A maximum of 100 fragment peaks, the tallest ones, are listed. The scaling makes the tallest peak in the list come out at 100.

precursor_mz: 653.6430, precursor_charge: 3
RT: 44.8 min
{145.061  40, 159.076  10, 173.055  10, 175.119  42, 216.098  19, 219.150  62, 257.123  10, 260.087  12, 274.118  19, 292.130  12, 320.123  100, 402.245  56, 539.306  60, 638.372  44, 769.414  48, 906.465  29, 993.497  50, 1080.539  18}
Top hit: GDFVSGASSASSHMVHGGIR
Probability: 99%
Modified residues: none | Molecular formula: C81H127N27O28S | Calculated mass: 1957.9065 Da | Error: +0.4 ppm | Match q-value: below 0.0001 | Residues whose order the peaks leave open: G1-D2, V4-A10, G17-I19
Fragment assignments:
b(3) 320.12
y(5) 539.31
y(4) 402.25
y(9) 993.50
y(7) 769.41
y(6) 638.37
y(1) 175.12
a(2) 145.06
y(8) 906.47
int(SGA) 216.10
y(10) 1080.54
a(3) 292.13
b(2) 173.06
int(AS) 159.08

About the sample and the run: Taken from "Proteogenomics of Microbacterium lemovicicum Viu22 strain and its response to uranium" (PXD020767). The sample comes from Microbacterium sp. LEw-1055. Recorded for this sample: strain: Viu22. Peptides were generated by digestion with trypsin. Data acquired on Q Exactive HF.